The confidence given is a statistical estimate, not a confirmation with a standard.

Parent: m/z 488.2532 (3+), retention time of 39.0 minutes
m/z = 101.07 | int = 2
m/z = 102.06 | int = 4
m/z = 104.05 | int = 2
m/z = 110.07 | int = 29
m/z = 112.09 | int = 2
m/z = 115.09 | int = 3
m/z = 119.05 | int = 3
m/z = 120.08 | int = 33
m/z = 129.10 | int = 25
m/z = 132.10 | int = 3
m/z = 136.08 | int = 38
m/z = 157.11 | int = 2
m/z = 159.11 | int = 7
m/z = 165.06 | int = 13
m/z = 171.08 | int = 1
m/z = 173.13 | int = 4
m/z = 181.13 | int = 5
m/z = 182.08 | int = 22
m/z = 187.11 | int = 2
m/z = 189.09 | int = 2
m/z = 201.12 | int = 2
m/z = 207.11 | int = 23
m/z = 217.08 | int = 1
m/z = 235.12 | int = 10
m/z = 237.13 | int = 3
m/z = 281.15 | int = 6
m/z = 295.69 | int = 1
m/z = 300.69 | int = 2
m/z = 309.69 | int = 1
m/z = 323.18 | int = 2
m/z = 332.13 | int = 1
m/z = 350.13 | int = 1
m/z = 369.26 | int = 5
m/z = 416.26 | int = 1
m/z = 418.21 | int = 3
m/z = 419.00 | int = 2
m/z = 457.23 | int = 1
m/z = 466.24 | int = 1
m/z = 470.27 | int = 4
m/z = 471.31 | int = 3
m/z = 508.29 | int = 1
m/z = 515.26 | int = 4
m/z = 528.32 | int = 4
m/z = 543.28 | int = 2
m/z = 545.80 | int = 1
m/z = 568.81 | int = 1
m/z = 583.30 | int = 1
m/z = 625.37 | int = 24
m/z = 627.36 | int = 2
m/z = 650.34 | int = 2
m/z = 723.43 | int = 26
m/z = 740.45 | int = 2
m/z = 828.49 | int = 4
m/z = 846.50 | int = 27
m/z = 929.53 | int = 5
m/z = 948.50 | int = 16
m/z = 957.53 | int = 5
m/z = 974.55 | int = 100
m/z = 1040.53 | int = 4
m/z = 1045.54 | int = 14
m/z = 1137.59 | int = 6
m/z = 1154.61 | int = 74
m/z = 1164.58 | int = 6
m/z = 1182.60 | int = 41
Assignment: SVRKFSENPHVY
Confidence: 99%
Also possible: none
Modifications: none | Chemical formula: C66H99N19O19 | Theoretical neutral mass: 1461.7365 Da | Mass error: +0.9 ppm | Intensity explained: 48% | Bonds covered: 7 of 11 | Species: Homo sapiens | Measured neutral mass: 1461.738 Da
Matched peaks:
m/z = 101.07 | int = 2 | ann = none
m/z = 102.06 | int = 4 | ann = imm E
m/z = 104.05 | int = 2 | ann = none
m/z = 110.07 | int = 29 | ann = imm H
m/z = 112.09 | int = 2 | ann = imm R-NH3
m/z = 115.09 | int = 3 | ann = none
m/z = 119.05 | int = 3 | ann = none
m/z = 120.08 | int = 33 | ann = imm F
m/z = 129.10 | int = 25 | ann = none
m/z = 132.10 | int = 3 | ann = none
m/z = 136.08 | int = 38 | ann = imm Y
m/z = 157.11 | int = 2 | ann = none
m/z = 159.11 | int = 7 | ann = a2
m/z = 165.06 | int = 13 | ann = none
m/z = 171.08 | int = 1 | ann = none
m/z = 173.13 | int = 4 | ann = none
m/z = 181.13 | int = 5 | ann = none
m/z = 182.08 | int = 22 | ann = y1
m/z = 187.11 | int = 2 | ann = b2
m/z = 189.09 | int = 2 | ann = none
m/z = 201.12 | int = 2 | ann = none
m/z = 207.11 | int = 23 | ann = none
m/z = 217.08 | int = 1 | ann = none
m/z = 235.12 | int = 10 | ann = none
m/z = 237.13 | int = 3 | ann = none
m/z = 281.15 | int = 6 | ann = y2
m/z = 295.69 | int = 1 | ann = none
m/z = 300.69 | int = 2 | ann = b5-H2O++
m/z = 309.69 | int = 1 | ann = b5++
m/z = 323.18 | int = 2 | ann = none
m/z = 332.13 | int = 1 | ann = none
m/z = 350.13 | int = 1 | ann = none
m/z = 369.26 | int = 5 | ann = none
m/z = 416.26 | int = 1 | ann = none
m/z = 418.21 | int = 3 | ann = y3
m/z = 419.00 | int = 2 | ann = none
m/z = 457.23 | int = 1 | ann = none
m/z = 466.24 | int = 1 | ann = b8-NH3++
m/z = 470.27 | int = 4 | ann = none
m/z = 471.31 | int = 3 | ann = b4
m/z = 508.29 | int = 1 | ann = none
m/z = 515.26 | int = 4 | ann = y4
m/z = 528.32 | int = 4 | ann = none
m/z = 543.28 | int = 2 | ann = none
m/z = 545.80 | int = 1 | ann = none
m/z = 568.81 | int = 1 | ann = none
m/z = 583.30 | int = 1 | ann = b10-NH3++
m/z = 625.37 | int = 24 | ann = none
m/z = 627.36 | int = 2 | ann = none
m/z = 650.34 | int = 2 | ann = none
m/z = 723.43 | int = 26 | ann = none
m/z = 740.45 | int = 2 | ann = none
m/z = 828.49 | int = 4 | ann = none
m/z = 846.50 | int = 27 | ann = none
m/z = 929.53 | int = 5 | ann = none
m/z = 948.50 | int = 16 | ann = b8
m/z = 957.53 | int = 5 | ann = none
m/z = 974.55 | int = 100 | ann = none
m/z = 1040.53 | int = 4 | ann = none
m/z = 1045.54 | int = 14 | ann = b9
m/z = 1137.59 | int = 6 | ann = none
m/z = 1154.61 | int = 74 | ann = a10
m/z = 1164.58 | int = 6 | ann = b10-H2O
m/z = 1182.60 | int = 41 | ann = b10

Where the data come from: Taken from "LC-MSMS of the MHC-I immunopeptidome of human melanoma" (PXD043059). This one is from Homo sapiens. The sample: extract: MHC class I immunoprecipitated peptides. Digestion protocol: none (no protease). Mass spectrometer: orbitrap.